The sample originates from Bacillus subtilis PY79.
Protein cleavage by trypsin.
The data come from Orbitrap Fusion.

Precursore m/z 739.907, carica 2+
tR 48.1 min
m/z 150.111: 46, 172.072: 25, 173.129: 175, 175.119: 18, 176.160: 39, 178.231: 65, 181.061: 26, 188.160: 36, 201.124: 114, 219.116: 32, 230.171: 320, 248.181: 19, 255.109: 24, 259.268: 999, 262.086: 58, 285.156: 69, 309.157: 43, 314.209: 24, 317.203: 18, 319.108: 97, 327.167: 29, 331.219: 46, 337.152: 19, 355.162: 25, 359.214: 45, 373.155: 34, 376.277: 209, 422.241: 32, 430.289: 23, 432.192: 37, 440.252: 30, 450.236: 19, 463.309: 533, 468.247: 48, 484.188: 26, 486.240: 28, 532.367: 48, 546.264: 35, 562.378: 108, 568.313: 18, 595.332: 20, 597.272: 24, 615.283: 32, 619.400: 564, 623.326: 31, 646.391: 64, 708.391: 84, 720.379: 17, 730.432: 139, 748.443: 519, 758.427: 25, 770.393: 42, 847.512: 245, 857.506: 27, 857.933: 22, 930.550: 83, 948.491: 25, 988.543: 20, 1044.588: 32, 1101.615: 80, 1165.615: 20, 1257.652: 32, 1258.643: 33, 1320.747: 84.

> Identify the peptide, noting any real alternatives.
1) SLLGNM(+15.99)VEGVSK(+229.16), probability 99%

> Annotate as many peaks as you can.
  172.072 GN internal
  173.129 a2
  201.124 b2
  230.171 intact tag
  262.086 NM(+15.99) internal
  285.156 LGN internal
  314.209 b3
  319.108 GNM(+15.99) internal
  376.277 y1
  432.192 LGNM(+15.99) internal
  463.309 y2
  468.247 b5-17
  562.378 y3
  568.313 b6-64
  615.283 b6-17
  619.400 y4
  730.432 y5-18
  748.443 y5
  847.512 y6
  930.550 y7-64
  1044.588 y8-64
  1101.615 y9-64
  1165.615 y9

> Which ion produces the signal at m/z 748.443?
That's y5 at m/z 748.443, in other words the last 5 residues (EGVSK), charge 1+.

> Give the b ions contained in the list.
b2 and b3.

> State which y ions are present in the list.
y1, y2, y3, y4, y5, y6 and y9.